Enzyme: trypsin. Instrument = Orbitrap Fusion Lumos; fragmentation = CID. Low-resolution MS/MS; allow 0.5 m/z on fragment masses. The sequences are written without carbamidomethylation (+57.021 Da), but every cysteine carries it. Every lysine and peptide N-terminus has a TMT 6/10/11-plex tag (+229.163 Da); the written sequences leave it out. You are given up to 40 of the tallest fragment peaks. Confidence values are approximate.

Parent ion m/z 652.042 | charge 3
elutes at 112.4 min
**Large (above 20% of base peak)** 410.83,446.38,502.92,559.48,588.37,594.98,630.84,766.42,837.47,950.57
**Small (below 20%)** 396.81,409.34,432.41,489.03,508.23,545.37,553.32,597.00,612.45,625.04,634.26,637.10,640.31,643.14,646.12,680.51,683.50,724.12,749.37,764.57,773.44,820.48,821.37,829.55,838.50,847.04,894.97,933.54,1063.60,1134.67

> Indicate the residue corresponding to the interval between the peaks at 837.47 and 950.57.
It works out to 113.10, which fits leucine or isoleucine (L/I) (residue mass 113.08).

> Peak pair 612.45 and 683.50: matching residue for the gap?
Between the peaks lies a gap of 71.05, matching alanine (A), for which the residue mass is 71.04.

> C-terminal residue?
It is arginine (R).

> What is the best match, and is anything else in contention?
VLLGAHALLANGSVM(ox)SR (prob. 0.99)

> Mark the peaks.
b8 2+ = 502.92 | b7 2+ = 446.38 | b9 2+ = 559.48 | b10 2+ = 594.98 | y8 = 837.47 | b6 2+ = 410.83 | y7 = 766.42 | y9 = 950.57 | y10 = 1063.60 | b5 = 683.50 | b6 = 820.48 | y11 = 1134.67 | y8 iso1 = 838.50 | b15 2+ = 847.04 | b13 2+ = 724.12 | b12 2+ = 680.51 | b14 2+ = 773.44 | y4 = 508.23 | b11-H2O 2+ = 643.14 | y6-H2O = 634.26 | precursor-H2O 3+ = 646.12 | b14-H2O 2+ = 764.57 | y9-NH3 = 933.54 | b4 = 612.45 | y7-NH3 = 749.37 | b6 iso1 = 821.37 | y3 = 409.34

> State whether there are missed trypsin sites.
There are none.

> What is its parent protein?
Translation initiation factor eIF2B subunit delta (EIF2B4, Q9UI10), residues 401 to 417.

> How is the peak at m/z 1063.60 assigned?
The peak at m/z 1063.60 belongs to y10, i.e. the last 10 residues (LLANGSVMSR), charge 1+.

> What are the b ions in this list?
b4, b5, b6, b7, b8, b9, b10, b12, b13, b14 and b15.